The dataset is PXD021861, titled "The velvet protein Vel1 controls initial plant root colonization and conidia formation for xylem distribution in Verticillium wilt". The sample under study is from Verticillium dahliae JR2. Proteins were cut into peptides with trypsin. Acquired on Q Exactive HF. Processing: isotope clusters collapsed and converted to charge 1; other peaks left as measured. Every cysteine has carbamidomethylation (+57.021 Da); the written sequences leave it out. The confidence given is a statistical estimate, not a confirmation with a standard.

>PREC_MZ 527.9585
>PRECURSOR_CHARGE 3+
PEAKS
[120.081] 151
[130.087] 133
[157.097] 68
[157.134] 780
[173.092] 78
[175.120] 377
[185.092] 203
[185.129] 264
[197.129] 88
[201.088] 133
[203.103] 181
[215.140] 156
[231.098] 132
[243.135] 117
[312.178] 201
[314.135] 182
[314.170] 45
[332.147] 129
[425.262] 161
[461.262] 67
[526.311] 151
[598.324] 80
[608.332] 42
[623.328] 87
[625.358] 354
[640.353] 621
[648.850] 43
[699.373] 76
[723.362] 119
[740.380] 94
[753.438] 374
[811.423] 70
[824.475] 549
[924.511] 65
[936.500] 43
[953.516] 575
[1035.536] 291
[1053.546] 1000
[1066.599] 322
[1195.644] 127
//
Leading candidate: ALTTELEALNTLHR, 0.99
Molecular formula: C68H116N20O23 | Calculated mass: 1580.8522 Da | Mass error: +0.9 ppm | Share of listed intensity explained: 75% | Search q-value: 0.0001 | Protein match: Translocation protein sec72 (BJF96_g6500, A0A2J8D611) | Location: 29-42 | Observed mass: 1580.854 Da | Stretches of unproven order: A1-L2
Assigned peaks: {"157.134": "a(2)", "173.092": "int EA-CO", "175.120": "y(1)", "185.092": "int TT-H2O", "185.129": "b(2)", "197.129": "int LT-H2O", "201.088": "int EA", "203.103": "int TT", "215.140": "int LT", "231.098": "int TE", "243.135": "int EL", "312.178": "y(2)", "314.135": "int TTE-H2O", "314.170": "int LEA", "332.147": "int TTE", "425.262": "y(3)", "526.311": "y(4)", "598.324": "y(10) 2+", "623.328": "y(5)-NH3", "640.353": "y(5)", "648.850": "y(11) 2+", "699.373": "y(12) 2+", "740.380": "b(7)-H2O", "753.438": "y(6)", "811.423": "b(8)-H2O", "824.475": "y(7)", "924.511": "b(9)-H2O", "936.500": "y(8)-NH3", "953.516": "y(8)", "1066.599": "y(9)", "1195.644": "y(10)"}